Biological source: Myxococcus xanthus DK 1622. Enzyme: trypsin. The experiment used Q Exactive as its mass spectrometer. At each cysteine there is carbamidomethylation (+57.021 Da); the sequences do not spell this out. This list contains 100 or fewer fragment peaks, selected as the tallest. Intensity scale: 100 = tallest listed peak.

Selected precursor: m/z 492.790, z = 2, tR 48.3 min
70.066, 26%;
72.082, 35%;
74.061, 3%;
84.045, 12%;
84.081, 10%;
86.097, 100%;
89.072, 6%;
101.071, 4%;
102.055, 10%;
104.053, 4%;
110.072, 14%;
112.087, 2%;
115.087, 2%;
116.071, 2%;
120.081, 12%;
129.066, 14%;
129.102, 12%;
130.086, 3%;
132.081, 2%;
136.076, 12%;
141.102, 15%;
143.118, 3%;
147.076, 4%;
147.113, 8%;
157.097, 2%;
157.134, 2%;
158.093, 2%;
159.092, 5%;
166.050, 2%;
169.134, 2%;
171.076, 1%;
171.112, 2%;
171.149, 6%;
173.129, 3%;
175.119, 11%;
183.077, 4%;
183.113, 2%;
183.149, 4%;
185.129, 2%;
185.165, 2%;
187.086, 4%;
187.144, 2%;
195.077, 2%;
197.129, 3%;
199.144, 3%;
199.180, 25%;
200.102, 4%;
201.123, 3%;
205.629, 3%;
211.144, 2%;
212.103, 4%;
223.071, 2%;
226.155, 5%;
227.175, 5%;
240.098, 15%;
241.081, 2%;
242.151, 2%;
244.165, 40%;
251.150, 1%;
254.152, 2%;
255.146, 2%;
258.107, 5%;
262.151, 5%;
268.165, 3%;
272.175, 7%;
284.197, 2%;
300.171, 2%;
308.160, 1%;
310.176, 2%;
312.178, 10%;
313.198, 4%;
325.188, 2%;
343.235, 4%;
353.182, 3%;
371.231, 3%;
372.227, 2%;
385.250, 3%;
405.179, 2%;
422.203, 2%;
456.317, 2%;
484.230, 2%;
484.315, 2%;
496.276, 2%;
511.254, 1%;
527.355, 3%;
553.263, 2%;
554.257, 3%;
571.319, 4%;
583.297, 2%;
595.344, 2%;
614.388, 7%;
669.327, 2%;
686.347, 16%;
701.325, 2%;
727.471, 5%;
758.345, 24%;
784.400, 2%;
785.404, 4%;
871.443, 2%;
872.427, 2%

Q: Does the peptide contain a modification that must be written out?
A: Modifications to report: none.

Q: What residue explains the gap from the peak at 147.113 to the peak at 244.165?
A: Delta = 97.052; match: proline (P) (residue mass 97.053).

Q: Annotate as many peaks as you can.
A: {"y1 +K": 147.11, "y2 +P": 244.17, "y3 +V": 343.24, "y4 +L": 456.32, "y5 +A": 527.36, "y6 +S": 614.39, "y7 +L": 727.47, "b2 +EQ": 258.11, "y1-H2O": 129.10, "y1-NH3": 130.09, "y2-H2O": 226.16, "b2-H2O": 240.10, "b2-NH3": 241.08, "b3-H2O": 353.18, "b5-H2O": 511.25, "a1": 102.06, "int(AL-CO)": 157.13, "int(VP-CO)": 169.13, "int(LS-CO)": 173.13, "int(LS-H2O)": 183.11, "int(AL)": 185.13, "int(VP)": 197.13, "int(LS)": 201.12, "int(QL)": 242.15, "int(SALV)": 371.23, "immonium P": 70.07, "immonium V": 72.08, "immonium E-H2O": 84.05, "immonium K-NH3": 84.08, "immonium L/I": 86.10, "immonium Q": 101.07}

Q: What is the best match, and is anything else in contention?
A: EQLSALVPK
Probability correct: 99%
Probably co-isolated: LIGFYESR/2 at m/z 492.76, with y1 175.12, b2 227.18, y2 262.15, b3 284.20, y4 554.26, y5 701.33, y6 758.35